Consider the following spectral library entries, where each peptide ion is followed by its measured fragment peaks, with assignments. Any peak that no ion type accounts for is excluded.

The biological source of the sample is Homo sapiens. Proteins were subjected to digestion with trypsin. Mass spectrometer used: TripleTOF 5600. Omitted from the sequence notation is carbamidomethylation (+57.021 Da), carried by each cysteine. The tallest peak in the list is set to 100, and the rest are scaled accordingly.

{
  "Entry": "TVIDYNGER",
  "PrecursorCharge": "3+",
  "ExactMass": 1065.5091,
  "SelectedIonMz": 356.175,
  "mz": [86.096, 136.074, 158.093, 173.126, 175.115, 201.122, 229.114, 286.148, 314.202, 328.185, 350.169, 361.184, 429.234, 458.194, 475.224, 564.302, 574.277, 592.292, 621.263, 735.306, 736.292, 753.315],
  "h": [29, 52, 10, 61, 38, 61, 15, 10, 17, 10, 15, 82, 61, 100, 22, 12, 8, 11, 10, 9, 10, 12],
  "label": ["imm(L/I)", "imm(Y)", "y1-NH3", "a2", "y1", "b2", "y4-H2O^2", "y2-H2O", "b3", "internal VID", "prec-H2O^3", "y3", "b4", "y4-NH3", "y4", "a5", "b5-H2O", "b5", "y5-NH3", "y6-H2O", "y6-NH3", "y6"]
}
Match confidence: 98%